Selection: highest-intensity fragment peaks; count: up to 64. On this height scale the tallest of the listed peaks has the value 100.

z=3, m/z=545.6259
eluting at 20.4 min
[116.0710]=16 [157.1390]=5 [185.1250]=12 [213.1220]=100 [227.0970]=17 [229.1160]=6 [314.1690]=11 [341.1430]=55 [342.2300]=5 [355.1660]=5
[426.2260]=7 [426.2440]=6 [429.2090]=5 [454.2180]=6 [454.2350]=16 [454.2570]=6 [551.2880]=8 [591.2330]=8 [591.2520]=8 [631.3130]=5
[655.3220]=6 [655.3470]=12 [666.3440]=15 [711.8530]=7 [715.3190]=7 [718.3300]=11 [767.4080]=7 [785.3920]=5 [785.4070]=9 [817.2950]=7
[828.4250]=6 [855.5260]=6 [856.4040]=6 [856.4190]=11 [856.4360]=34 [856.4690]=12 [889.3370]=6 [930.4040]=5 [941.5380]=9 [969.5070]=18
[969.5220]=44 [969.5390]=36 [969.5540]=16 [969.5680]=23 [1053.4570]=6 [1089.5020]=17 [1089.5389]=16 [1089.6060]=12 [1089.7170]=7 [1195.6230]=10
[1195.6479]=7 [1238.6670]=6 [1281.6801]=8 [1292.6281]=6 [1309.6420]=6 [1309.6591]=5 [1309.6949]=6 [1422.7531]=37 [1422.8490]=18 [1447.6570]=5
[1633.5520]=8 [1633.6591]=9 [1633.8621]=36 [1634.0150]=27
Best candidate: IAEVEKDAIPENLPP [99%]
Molecular formula: C73H119N17O25 | Error: -0.3 ppm | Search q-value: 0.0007 | Protein: Albumin (ALB, P02769) | Location: 313-327 | Observed mass: 1633.856 Da
Marked peaks: y1 116.0710 | y2 213.1220 | y6 666.3440 | b2 185.1250 | b3 314.1690 | b7 785.4070 | b8 856.4360 | b9 969.5220 | b11 1195.6230 | b12 1309.6591 | b12(2+) 655.3470 | b13 1422.7531 | b13(2+) 711.8530 | y5-H2O 551.2880 | b7-H2O 767.4080 | b12-NH3 1292.6281 | a2 157.1390 | a9 941.5380 | a12 1281.6801 | internal PEN 341.1430 | internal IPEN 454.2350

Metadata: Sample source (organism): Homo sapiens. Sample conditions: run type: fraction series; strain: IHW09031; material: HLA-homozygous B lymphoblastoid cells; medium: RPMI with 15% fetal bovine serum and sodium pyruvate; extract: HLA-DQ-bound peptides (SPVL3 antibody affinity eluate); fraction: RP-HPLC fraction 20. No digest: the peptides were measured without adding a protease. Instrument: TripleTOF 5600.